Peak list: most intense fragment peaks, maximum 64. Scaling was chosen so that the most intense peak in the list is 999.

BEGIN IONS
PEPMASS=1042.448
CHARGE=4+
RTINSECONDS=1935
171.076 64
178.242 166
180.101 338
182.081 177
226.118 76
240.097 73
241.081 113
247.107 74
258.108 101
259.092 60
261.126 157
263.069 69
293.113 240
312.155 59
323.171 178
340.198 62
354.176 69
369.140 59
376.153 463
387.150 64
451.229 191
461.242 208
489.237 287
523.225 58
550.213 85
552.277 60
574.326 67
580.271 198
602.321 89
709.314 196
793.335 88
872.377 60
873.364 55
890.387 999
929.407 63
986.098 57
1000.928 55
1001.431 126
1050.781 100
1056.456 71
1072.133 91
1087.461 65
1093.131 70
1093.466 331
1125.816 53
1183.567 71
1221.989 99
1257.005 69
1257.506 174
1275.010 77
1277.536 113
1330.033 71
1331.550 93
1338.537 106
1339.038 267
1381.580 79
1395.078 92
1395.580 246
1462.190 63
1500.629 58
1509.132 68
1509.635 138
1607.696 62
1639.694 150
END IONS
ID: LM[Oxidation]DILYASEEHEGHTEEPEAEEQAHEQQPPQQEEY
P(correct): 0.60
Observed mass: 4165.763 Da
Interpreted peaks: 890.387 [y7]; 376.153 [b3]; 489.237 [b4]; 1395.580 [y11-NH3]; 293.113 [y2-H2O]; 461.242 [a4]; 580.271 [int PPQQE]; 709.314 [int PPQQEE]; 451.229 [int QQPP]; 323.171 [int QPP]; 182.081 [y1]; 261.126 [b2]; 1001.431 [b17 2+ M+1]; 602.321 [b5]; 793.335 [y6]; 550.213 [y4-H2O]; 1093.131 [b28 3+]; 354.176 [int QQP]; 574.326 [a5]; 387.150 [int EEQ]; 872.377 [y7-H2O]; 369.140 [int EEQ-H2O]; 312.155 [b3-CH4SO]; 523.225 [int HEQQ]; 873.364 [y7-NH3]; 1000.928 [b17 2+]

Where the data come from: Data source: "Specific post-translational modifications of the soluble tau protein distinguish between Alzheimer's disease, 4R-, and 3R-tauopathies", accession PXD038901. The sample was sourced from Homo sapiens. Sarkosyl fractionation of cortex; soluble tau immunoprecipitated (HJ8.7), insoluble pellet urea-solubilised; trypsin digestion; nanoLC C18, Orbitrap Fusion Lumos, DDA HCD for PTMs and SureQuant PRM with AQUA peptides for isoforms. Sample conditions: material: post mortem brain cortex. The digestion used trypsin. Fragment spectra were generated by HCD and measured on Orbitrap Fusion Lumos.